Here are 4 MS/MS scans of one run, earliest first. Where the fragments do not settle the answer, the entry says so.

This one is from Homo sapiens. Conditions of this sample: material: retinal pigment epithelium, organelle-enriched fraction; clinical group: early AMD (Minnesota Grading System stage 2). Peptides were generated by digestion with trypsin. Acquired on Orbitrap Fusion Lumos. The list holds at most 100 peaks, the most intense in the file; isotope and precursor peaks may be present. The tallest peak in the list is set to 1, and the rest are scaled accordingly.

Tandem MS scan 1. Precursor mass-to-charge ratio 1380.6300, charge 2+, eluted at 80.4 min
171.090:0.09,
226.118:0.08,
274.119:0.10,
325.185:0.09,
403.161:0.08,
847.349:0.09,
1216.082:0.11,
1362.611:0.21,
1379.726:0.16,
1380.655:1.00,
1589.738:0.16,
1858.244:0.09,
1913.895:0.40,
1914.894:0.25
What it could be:
1) SWESQTQPQVQVQDEEITEDDLR, probability 0.60
Fragment assignments: y16+ = 1913.90; y16+ isotope = 1914.89; y11+ = 1362.61; y13+ = 1589.74; b2+ = 274.12; b7+ = 847.35; internal PQV = 325.19; b3+ = 403.16; internal QP = 226.12

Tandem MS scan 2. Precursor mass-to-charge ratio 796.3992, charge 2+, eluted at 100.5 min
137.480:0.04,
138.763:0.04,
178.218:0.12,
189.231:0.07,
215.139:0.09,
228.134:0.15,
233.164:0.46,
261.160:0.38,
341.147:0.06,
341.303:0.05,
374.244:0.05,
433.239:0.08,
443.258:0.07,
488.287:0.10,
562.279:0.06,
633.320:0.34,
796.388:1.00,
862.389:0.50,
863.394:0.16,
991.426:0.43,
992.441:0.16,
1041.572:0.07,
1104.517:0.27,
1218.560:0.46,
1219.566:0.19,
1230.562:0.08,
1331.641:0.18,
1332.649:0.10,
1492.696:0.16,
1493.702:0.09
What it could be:
1) FLINLEGGDIREES, probability 0.90
PTMs: none; Calculated mass: 1590.7890 Da; From protein: Isoleucine--tRNA ligase, mitochondrial (IARS2, Q9NSE4)
Fragment assignments: y8+ = 862.39; a2+ = 233.16; y11+ = 1218.56; y9+ = 991.43; b2+ = 261.16; y5+ = 633.32; y10+ = 1104.52; y11+ isotope = 1219.57; y12+ = 1331.64; y8+ isotope = 863.39; internal IN = 228.13; y12+ isotope = 1332.65; b4+ = 488.29; b3+ = 374.24

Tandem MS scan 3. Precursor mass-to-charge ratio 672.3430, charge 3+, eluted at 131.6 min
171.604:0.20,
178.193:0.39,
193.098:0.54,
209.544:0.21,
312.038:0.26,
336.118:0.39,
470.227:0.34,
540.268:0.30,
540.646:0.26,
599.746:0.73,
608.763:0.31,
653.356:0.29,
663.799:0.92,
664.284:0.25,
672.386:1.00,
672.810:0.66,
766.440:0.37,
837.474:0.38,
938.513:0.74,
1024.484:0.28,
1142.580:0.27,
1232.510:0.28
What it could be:
1) GYDVLAEDTITALLHNNR, probability 0.90
PTMs: none; Calculated mass: 2014.0120 Da; From protein: Inositol 1,4,5-trisphosphate-gated calcium channel ITPR1 (ITPR1, Q14643)
Fragment assignments: y8+ = 938.51; a2+ = 193.10; b3+ = 336.12; y7+ = 837.47; y6+ = 766.44; y4+ = 540.27; y5+ = 653.36

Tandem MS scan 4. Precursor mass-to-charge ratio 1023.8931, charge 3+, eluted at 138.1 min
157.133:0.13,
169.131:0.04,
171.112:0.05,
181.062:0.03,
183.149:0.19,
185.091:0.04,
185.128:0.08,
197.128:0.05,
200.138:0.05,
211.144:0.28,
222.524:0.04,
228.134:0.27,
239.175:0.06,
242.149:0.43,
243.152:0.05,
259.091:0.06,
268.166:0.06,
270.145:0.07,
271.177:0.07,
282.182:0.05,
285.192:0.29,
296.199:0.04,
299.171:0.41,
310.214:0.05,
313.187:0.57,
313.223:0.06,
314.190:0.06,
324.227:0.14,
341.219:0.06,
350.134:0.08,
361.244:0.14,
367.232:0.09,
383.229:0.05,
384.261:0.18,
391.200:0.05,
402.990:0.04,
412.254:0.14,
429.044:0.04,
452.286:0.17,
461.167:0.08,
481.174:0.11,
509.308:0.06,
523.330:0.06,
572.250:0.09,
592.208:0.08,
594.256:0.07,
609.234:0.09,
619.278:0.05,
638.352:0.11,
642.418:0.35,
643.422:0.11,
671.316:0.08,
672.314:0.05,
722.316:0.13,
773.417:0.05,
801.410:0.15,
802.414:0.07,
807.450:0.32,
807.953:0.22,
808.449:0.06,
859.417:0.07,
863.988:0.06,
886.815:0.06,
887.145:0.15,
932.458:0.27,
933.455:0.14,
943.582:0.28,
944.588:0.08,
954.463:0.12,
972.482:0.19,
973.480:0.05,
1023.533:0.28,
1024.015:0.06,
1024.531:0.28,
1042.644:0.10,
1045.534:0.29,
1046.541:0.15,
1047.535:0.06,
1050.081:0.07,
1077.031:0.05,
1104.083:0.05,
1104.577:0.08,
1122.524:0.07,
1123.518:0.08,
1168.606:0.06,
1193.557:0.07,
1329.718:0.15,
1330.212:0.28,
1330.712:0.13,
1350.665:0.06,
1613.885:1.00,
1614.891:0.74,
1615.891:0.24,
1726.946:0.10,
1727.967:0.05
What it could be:
1) AIGAVPLIQGEYMIPC(+57.02)EK(+57.02)VSTLPAITLK, probability 0.30
2) AIGAVPLIQGEYMIPC(+57.02)E(+57.02)KVSTLPAITLK, probability 0.05
The doubt is over which residue is modified.
Fragment assignments (best match): y14+ = 1613.89; y14+ isotope = 1614.89; b4+ = 313.19; b3+ = 242.15; internal IQG = 299.17; y6+ = 642.42; y14++ = 807.45; a4+ = 285.19; y9+ = 943.58; y23++ isotope = 1330.21; internal GAV = 228.13; y14+ 2nd isotope = 1615.89; y14++ isotope = 807.95; a5+ = 384.26; internal PLIQ = 452.29; y23++ = 1329.72; y3+ = 361.24; internal PLI = 324.23; b5+ = 412.25; a2+ = 157.13; y23++ 2nd isotope = 1330.71; y6+ isotope = 643.42; internal PLIQGE = 638.35; internal GEYM = 481.17; y10+ = 1042.64; internal PC(+57.02)EK(+57.02) = 572.25; internal GEY = 350.13; b2+ = 185.13; y19++ isotope = 1104.58; internal PC(+57.02)EK(+57.02)V = 671.32; y9+ isotope = 944.59; y15++ = 863.99; b6+ = 509.31; y14++ 2nd isotope = 808.45; internal AVP = 268.17; b4+ isotope = 314.19; internal IGAV = 341.22; y19++ = 1104.08; internal TLPA = 383.23; internal VPL = 310.21; internal PC(+57.02)EK(+57.02)V isotope = 672.31; b3+ isotope = 243.15; internal LPA = 282.18